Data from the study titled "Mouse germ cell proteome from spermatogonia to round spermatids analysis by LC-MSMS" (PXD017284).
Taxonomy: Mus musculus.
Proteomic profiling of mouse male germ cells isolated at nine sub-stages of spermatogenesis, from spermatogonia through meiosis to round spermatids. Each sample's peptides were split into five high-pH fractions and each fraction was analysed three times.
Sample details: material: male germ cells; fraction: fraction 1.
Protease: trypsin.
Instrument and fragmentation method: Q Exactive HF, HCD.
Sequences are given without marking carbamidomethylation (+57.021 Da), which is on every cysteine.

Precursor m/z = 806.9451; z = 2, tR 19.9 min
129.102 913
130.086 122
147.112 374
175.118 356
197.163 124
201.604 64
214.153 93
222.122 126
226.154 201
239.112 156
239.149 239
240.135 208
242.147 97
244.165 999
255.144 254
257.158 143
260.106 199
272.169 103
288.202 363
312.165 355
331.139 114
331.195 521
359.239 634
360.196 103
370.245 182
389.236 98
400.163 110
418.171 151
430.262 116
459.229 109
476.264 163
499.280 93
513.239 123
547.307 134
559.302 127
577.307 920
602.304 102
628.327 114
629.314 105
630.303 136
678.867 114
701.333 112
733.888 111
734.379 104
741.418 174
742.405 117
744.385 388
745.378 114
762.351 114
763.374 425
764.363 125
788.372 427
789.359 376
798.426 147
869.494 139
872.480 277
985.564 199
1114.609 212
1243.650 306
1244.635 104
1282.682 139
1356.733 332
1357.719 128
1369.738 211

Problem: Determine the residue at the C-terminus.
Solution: Lysine [K].

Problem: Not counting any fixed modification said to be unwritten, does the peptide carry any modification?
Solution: No.

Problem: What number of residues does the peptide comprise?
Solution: 14 amino acid residues.

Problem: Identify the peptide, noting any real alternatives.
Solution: KQIEELKGQEVSPK
ID confidence: 0.99

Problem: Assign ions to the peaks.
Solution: y2 244.165 | y1-H2O 129.102 | y3 331.195 | y7 744.385 | y1 147.112 | y12 1356.733 | y11 1243.650 | y8 872.480 | b2-H2O 239.149 | y10 1114.609 | b12 1369.738 | b2-NH3 240.135 | y2-H2O 226.154 | y9 985.564 | b3 370.245 | b6 741.418 | prec-NH3²⁺ 798.426 | b2 257.158 | b7 869.494 | b11 1282.682 | y5 559.302 | y1-NH3 130.086 | y4 430.262 | y12²⁺ 678.867 | b5 628.327 | b13²⁺ 733.888 | y13-NH3²⁺ 734.379 | int QI 242.147 | b4 499.280 | int QI-CO 214.153

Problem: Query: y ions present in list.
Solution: y1, y2, y3, y4, y5, y7, y8, y9, y10, y11 and y12.

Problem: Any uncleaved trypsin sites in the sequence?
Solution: The chain stayed uncut after K1 and K7, which makes 2.

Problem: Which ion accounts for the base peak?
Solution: mz=244.165; ion=y2; description=the last 2 residues (PK), charge 1+

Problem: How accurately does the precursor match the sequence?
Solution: Since the calculated m/z is 806.9489, the error works out to -4.7 ppm.